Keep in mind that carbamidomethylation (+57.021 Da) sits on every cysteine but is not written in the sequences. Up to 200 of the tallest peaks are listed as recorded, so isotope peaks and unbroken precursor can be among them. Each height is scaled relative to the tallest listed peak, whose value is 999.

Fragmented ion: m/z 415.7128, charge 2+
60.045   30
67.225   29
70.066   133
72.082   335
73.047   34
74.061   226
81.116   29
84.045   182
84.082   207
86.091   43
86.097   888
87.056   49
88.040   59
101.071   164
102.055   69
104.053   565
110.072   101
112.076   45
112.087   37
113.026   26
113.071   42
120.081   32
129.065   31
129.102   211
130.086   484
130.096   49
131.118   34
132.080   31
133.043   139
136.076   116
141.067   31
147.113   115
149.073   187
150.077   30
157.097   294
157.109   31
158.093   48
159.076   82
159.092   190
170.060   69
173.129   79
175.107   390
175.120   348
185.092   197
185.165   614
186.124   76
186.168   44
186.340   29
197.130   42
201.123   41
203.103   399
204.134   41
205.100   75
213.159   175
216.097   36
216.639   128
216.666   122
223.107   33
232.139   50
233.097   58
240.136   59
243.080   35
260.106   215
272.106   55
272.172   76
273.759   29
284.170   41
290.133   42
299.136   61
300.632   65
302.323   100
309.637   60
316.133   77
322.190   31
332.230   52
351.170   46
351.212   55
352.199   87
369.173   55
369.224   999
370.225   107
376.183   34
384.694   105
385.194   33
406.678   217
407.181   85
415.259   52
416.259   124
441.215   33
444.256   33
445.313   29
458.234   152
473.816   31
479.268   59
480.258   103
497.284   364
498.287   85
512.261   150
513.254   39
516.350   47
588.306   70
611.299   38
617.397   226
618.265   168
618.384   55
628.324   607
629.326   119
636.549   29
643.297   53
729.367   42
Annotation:
| m/z | ion |
|---|---|
| 70.07 | immonium P |
| 74.06 | a1 |
| 84.05 | immonium Q-NH3 |
| 101.07 | immonium Q |
| 104.05 | immonium M |
| 112.09 | immonium R-NH3 |
| 157.11 | y1-H2O |
| 158.09 | y1-NH3 |
| 175.11 | a2 |
| 175.12 | y1 |
| 185.09 | b2-H2O |
| 203.10 | b2 |
| 272.17 | y2 |
| 316.13 | b3-H2O |
| 351.21 | y3-H2O |
| 352.20 | y3-NH3 |
| 369.22 | y3 |
| 370.23 | y3 M+1 |
| 480.26 | y4-NH3 |
| 497.28 | y4 |
| 498.29 | y4 M+1 |
| 611.30 | y5-NH3 |
| 628.32 | y5 |
| 629.33 | y5 M+1 |
| 729.37 | y6 |
Assignment: TTMQPPR (prob. 99%)
Modifications: none
Elemental formula: C34H59N11O11S
Monoisotopic mass: 829.4116 Da
Mass error: -0.7 ppm
Intensity explained: 39%
Bonds covered: 6 of 6
Organism: Giardia duodenalis
Precursor neutral mass: 829.411 Da
Apparently also in the isolation window: LVTAIGKK, charge 2, m/z 415.28; its peaks: y1 147.11, b2 213.16, y3 332.23, y4 445.31, y5 516.35, y6 617.40

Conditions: Taxonomy: Giardia duodenalis assemblage B. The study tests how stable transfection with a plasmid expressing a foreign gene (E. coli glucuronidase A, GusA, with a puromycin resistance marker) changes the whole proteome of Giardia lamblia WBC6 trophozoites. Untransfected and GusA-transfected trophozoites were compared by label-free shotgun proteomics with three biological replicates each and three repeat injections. Experimental condition: strain: WBC6; material: trophozoites; genotype: wild type (untransfected); medium: modified TYI-S-33. Digestion protease: trypsin. The peptide ions were fragmented by HCD; the mass spectrometer was Q Exactive HF.